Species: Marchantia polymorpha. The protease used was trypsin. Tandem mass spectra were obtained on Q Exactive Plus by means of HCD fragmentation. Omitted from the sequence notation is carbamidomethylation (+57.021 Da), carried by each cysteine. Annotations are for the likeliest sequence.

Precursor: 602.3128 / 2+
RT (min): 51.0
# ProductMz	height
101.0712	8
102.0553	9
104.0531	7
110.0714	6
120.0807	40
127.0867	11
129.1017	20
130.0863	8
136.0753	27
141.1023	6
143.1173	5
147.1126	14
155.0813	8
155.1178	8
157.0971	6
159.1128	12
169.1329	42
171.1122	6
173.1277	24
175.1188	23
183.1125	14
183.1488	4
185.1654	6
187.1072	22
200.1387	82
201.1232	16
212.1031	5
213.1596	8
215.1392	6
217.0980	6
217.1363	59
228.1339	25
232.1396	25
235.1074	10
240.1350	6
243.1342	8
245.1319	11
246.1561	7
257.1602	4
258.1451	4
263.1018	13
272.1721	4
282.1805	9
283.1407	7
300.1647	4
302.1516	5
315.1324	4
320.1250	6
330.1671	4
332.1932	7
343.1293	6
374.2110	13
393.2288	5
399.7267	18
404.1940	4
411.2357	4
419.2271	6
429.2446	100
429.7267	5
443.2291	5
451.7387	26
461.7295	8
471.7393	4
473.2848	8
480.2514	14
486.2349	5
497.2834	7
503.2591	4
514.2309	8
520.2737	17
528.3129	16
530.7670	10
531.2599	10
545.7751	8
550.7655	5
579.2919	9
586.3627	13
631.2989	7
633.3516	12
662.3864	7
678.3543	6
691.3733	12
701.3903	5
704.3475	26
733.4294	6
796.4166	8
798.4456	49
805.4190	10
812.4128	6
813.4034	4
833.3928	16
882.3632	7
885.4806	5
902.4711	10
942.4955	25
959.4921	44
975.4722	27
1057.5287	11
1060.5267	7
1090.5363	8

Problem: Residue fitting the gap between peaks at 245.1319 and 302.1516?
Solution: The interval measures 57.0197 and matches glycine (G), residue mass 57.0215.

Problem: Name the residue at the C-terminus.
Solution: It is lysine (K).

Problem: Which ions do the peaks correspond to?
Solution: 147.1126 = y1 +K, 332.1932 = y3 +GQ, 429.2446 = y4 +P, 528.3129 = y5 +V, 691.3733 = y6 +Y, 805.4190 = y7 +N, 902.4711 = y8 +P, 451.7387 = y8++, 959.4921 = y9 +G, 480.2514 = y9++, 1090.5363 = y10 +M, 545.7751 = y10++, 245.1319 = b2 +IM, 302.1516 = b3 +G, 129.1017 = y1-H2O, 130.0863 = y1-NH3, 257.1602 = y2-H2O, 258.1451 = y2-NH3, 411.2357 = y4-H2O, 443.2291 = y8-NH3++, 471.7393 = y9-NH3++, 217.1363 = a2, 283.1407 = internal PGQ, 101.0712 = imm(Q), 104.0531 = imm(M), 136.0753 = imm(Y)

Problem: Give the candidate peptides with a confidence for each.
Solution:
#1 IMGPNYVPGQK (prob. 99%)
Likely also present: FDGSPDAQIVR, charge 2, m/z 602.80; its peaks: 175.1188 = y1, 263.1018 = b2, 320.1250 = b3, 586.3627 = y5, 701.3903 = y6, 798.4456 = y7, 885.4806 = y8, 942.4955 = y9, 1057.5287 = y10